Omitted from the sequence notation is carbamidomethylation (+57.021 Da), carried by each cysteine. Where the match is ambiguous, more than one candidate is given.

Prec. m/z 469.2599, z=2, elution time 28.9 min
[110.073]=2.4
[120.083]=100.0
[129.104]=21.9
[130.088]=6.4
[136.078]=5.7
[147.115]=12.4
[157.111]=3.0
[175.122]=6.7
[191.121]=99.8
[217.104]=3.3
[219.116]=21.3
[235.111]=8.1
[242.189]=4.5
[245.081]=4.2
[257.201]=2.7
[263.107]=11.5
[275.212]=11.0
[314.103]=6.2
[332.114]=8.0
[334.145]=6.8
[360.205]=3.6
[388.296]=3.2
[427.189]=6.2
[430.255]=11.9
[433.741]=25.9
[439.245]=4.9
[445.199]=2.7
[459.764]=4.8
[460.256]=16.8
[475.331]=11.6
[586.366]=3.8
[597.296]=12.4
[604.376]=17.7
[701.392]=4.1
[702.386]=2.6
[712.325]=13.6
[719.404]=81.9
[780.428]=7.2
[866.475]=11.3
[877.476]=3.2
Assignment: AFDESLKK - 99%
Calculated monoisotopic mass: 936.4916 Da | Mass error: +14.5 ppm | Intensity explained: 85% | Bond coverage: 7 of 7 | Precursor neutral mass: 936.505 Da | Residues whose order the peaks leave open: none
Fragment ions: {"120.083": "F immonium", "129.104": "y1-H2O", "130.088": "y1-NH3", "147.115": "y1", "191.121": "a2", "219.116": "b2", "235.111": "internal FD-CO", "242.189": "internal LK", "245.081": "internal DE", "257.201": "y2-H2O", "263.107": "internal FD", "275.212": "y2", "314.103": "internal DES-H2O", "332.114": "internal DES", "334.145": "b3", "360.205": "y6(2+)", "388.296": "y3", "433.741": "y7(2+)", "445.199": "internal DESL", "460.256": "p-H2O(2+)", "475.331": "y4", "586.366": "y5-H2O", "604.376": "y5", "701.392": "y6-H2O", "719.404": "y6", "866.475": "y7"}

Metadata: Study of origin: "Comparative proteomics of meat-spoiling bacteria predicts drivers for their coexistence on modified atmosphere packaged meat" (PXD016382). Conditions of this sample: material: bacterial cells; medium: meat simulation medium; time: exponential growth phase. The proteins underwent trypsin digestion. Fragment spectra were generated by HCD and measured on Q Exactive HF-X.